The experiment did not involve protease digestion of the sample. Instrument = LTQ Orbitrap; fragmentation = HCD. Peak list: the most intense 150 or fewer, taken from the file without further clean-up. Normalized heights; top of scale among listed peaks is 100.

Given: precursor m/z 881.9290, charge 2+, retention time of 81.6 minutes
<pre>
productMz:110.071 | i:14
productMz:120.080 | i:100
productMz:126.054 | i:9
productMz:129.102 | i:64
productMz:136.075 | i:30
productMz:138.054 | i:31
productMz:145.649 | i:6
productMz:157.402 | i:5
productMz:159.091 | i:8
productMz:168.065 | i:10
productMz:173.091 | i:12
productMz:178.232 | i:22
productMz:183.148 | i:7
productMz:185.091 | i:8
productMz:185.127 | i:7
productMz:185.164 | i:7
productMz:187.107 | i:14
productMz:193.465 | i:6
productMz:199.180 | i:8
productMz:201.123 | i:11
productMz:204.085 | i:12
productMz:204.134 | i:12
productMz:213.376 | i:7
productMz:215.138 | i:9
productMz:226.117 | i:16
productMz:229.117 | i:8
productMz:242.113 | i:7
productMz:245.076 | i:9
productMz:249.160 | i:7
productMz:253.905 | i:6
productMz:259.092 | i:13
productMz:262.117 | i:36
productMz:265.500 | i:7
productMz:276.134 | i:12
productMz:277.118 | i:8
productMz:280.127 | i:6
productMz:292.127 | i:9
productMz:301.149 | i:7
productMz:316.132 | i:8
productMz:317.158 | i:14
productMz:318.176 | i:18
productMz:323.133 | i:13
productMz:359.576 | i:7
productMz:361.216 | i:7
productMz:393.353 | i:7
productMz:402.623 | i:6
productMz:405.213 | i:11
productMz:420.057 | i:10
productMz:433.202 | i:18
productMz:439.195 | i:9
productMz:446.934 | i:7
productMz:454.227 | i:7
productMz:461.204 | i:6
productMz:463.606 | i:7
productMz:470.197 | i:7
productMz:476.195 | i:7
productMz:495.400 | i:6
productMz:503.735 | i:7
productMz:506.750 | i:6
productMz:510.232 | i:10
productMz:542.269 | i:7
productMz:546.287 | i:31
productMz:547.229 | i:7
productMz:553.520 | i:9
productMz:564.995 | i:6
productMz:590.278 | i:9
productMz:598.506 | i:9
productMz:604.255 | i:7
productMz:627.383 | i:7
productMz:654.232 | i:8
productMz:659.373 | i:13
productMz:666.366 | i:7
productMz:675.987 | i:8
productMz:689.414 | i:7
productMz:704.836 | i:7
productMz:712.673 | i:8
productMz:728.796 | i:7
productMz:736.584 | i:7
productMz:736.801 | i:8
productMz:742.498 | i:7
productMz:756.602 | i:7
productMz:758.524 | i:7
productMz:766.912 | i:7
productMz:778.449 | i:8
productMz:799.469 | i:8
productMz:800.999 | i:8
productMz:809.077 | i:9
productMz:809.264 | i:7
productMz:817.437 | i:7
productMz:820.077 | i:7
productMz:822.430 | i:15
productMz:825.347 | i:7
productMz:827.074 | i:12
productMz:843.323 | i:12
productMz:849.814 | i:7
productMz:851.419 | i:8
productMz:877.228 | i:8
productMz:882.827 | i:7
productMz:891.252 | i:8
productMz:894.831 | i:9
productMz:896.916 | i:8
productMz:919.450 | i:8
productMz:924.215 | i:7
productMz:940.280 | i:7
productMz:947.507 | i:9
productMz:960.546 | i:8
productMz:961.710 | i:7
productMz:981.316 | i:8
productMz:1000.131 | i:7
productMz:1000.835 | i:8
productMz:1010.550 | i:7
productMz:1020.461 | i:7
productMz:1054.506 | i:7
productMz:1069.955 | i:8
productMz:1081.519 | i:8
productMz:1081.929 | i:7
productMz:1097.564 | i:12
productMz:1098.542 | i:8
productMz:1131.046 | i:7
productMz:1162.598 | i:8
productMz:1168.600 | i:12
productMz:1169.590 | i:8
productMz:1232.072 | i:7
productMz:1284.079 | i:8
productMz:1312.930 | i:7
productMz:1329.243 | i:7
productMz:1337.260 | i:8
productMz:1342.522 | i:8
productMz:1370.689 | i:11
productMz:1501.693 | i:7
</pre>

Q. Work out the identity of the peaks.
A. 204.134: y2 +KG, 318.176: y3 +N, 433.202: y4 +D, 546.287: y5 +I, 659.373: y6 +I, 822.430: y7 +Y, 1097.564: y9 +FQ, 1168.600: y10 +A, 1370.689: y12 +TT, 262.117: b3 +GGF, 187.107: y2-NH3, 301.149: y3-NH3, 476.195: b5-H2O, 405.213: QYI internal, 439.195: FQY internal, 510.232: AFQY internal, 120.080: Imm-F, 136.075: Imm-Y

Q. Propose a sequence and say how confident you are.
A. GGFMTTAFQYIIDNKG (confidence 0.99)

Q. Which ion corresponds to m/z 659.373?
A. m/z 659.373, ion y6, the last 6 residues (IIDNKG), charge 1+.

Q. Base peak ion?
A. It is Imm-F at m/z 120.080: the immonium ion of phenylalanine.

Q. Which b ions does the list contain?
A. b3.